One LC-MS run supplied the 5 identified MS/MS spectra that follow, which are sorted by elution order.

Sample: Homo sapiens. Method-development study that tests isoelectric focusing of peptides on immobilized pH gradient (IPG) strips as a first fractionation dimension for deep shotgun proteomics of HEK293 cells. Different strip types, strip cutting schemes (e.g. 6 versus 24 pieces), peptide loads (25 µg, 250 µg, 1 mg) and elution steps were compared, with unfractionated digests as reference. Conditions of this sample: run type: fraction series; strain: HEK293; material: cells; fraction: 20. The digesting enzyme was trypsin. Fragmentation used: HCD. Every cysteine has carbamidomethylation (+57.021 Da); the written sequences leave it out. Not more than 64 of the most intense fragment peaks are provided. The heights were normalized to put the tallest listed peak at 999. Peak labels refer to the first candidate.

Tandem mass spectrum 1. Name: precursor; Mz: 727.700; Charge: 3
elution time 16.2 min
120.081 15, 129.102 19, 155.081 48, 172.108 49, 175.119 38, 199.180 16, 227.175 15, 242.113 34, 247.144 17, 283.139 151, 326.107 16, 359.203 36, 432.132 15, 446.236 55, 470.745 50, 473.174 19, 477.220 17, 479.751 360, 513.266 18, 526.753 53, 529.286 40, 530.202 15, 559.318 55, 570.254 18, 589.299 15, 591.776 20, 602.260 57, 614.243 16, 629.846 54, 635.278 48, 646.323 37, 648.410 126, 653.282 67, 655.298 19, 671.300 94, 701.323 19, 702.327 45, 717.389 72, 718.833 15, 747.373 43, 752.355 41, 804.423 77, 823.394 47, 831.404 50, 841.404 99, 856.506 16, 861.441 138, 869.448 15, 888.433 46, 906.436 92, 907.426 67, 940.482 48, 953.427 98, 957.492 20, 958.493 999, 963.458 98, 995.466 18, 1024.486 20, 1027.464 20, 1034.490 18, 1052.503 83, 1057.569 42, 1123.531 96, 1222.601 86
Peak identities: 175.12: y1; 359.20: y3; 446.24: y4; 559.32: y5; 717.39: y7; 804.42: y8; 861.44: y9; 958.49: y10; 479.75: y10++; 1057.57: y11; 529.29: y11++; 841.40: b10; 995.47: b12; 1123.53: b13; 1222.60: b14; 940.48: y10-H2O; 470.75: y10-H2O++; 823.39: b10-H2O; 155.08: int(PG); 242.11: int(GPS); 283.14: int(PGQ); 513.27: int(PGSSAL)
Assignment: VAPGPSSGSTPGQVPGSSALSSPR as its M+1 isotope (confidence 0.85); else anything else (confidence 0.15)
Calculated mass: 2179.0869 Da | From protein: Neuron navigator 1 (NAV1, Q8NEY1) | Neutral mass: 2180.078 Da (M+1 peak)

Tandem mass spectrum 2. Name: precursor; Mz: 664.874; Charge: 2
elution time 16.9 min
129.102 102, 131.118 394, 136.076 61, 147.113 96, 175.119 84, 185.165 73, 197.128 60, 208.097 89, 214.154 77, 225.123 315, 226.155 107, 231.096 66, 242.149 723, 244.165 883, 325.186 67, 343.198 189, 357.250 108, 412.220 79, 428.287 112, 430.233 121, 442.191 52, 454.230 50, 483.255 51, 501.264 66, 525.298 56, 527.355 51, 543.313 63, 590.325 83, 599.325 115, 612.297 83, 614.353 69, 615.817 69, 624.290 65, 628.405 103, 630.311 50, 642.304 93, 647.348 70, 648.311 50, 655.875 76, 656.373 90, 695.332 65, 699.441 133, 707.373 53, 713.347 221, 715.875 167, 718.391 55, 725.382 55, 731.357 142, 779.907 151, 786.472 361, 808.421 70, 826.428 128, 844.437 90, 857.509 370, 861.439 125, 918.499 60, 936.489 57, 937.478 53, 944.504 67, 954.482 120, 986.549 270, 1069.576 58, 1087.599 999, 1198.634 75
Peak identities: 147.11: y1; 244.17: y2; 357.25: y3; 428.29: y4; 527.36: y5; 628.41: y6; 699.44: y7; 786.47: y8; 857.51: y9; 986.55: y10; 1087.60: y11; 242.15: b2; 343.20: b3; 630.31: b6; 129.10: y1-H2O; 226.16: y2-H2O; 1198.63: y12-NH3; 599.33: y12-H2O++; 225.12: b2-NH3; 325.19: b3-H2O; 454.23: b4-H2O; 612.30: b6-H2O; 954.48: b10-H2O; 214.15: a2; 655.88: precursor-H2O++; 231.10: int(TQ(+0.98)); 656.37: precursor-H2O++ isotope
Assignment: LQTQ(+0.98)ASATVAIPK (confidence 0.99)
Calculated mass: 1327.7347 Da | From protein: Vigilin (HDLBP, Q00341) | Neutral mass: 1327.733 Da

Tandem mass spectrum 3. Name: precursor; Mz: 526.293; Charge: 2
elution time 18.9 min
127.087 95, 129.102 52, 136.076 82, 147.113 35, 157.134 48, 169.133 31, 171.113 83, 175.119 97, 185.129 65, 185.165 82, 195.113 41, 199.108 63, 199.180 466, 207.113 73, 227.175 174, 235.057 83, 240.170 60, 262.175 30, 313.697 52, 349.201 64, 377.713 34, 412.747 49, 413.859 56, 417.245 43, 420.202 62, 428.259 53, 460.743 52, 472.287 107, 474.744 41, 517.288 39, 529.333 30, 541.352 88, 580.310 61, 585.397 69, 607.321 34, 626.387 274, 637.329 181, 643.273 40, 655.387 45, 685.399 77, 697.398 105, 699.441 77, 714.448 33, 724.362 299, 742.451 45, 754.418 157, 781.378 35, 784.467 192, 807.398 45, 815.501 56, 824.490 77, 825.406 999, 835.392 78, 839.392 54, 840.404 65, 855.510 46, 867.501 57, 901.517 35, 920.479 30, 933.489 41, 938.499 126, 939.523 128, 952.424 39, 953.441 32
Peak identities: 175.12: y1; 417.25: y3; 580.31: y4; 637.33: y5; 724.36: y6; 825.41: y7; 938.50: y8; 227.18: b2; 807.40: y7-H2O; 920.48: y8-H2O; 460.74: y8-H2O++; 199.18: a2; 517.29: precursor-H2O++; 136.08: imm(Y)
Assignment: LLTSGYLQ(+0.98)R (confidence 0.99)
Calculated mass: 1050.5710 Da | From protein: Ubiquitin thioesterase OTUB1 (OTUB1, Q96FW1) | Neutral mass: 1050.571 Da

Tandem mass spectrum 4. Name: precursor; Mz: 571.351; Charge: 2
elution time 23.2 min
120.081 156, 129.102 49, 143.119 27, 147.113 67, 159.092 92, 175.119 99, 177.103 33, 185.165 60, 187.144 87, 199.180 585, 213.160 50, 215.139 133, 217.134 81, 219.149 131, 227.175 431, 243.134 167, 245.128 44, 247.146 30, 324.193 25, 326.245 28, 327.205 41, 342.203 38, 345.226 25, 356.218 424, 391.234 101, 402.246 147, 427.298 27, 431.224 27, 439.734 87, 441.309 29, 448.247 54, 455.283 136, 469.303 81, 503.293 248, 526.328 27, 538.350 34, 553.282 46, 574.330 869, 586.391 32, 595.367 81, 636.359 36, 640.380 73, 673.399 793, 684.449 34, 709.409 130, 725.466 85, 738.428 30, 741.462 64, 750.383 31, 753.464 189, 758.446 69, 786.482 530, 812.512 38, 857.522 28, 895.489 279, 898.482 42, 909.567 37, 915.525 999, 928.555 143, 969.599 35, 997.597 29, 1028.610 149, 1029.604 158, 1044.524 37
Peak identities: 175.12: y1; 345.23: y3; 402.25: y4; 503.29: y5; 574.33: y6; 673.40: y7; 786.48: y8; 915.53: y9; 1028.61: y10; 227.18: b2; 356.22: b3; 469.30: b4; 199.18: a2; 441.31: a4; 185.17: int(LV-CO); 213.16: int(LV); 215.14: int(LQ(+0.98)-CO); 243.13: int(LQ(+0.98)); 342.20: int(Q(+0.98)LV); 455.28: int(LQ(+0.98)LV)
Assignment: ILQ(+0.98)LVATGAVR (confidence 0.99)
Calculated mass: 1140.6867 Da | From protein: Glutamine--tRNA ligase (QARS1, P47897) | Neutral mass: 1140.687 Da

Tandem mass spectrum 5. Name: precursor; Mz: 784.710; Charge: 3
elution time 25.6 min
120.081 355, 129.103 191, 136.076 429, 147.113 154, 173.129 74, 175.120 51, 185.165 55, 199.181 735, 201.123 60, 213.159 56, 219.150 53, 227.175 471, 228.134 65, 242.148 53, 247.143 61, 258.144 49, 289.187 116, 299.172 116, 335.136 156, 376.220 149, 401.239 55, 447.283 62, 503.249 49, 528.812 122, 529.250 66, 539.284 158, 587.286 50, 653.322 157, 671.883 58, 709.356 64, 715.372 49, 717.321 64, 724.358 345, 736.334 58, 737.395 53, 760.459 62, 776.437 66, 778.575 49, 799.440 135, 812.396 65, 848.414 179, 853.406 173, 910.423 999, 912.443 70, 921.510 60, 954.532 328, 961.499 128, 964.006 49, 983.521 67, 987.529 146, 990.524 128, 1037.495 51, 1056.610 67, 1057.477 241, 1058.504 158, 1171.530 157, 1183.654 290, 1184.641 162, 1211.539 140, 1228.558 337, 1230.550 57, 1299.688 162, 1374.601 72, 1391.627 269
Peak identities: 147.11: y1; 289.19: y3; 376.22: y4; 539.28: y5; 653.32: y6; 724.36: y7; 853.41: y8; 910.42: y9; 1057.48: y10; 529.25: y10++; 1171.53: y11; 1228.56: y12; 1391.63: y13; 227.18: b2; 848.41: b9; 961.50: b10; 129.10: y1-H2O; 201.12: y2-NH3; 1211.54: y12-NH3; 1374.60: y13-NH3; 199.18: a2; 258.14: int(SGI); 335.14: int(YGN); 120.08: imm(F); 136.08: imm(Y)
Assignment: IIMTSSASGIYGNFGQ(+0.98)ANYSAAK (confidence 0.99)
Calculated mass: 2351.1104 Da | From protein: Peroxisomal multifunctional enzyme type 2 (HSD17B4, P51659) | Neutral mass: 2351.108 Da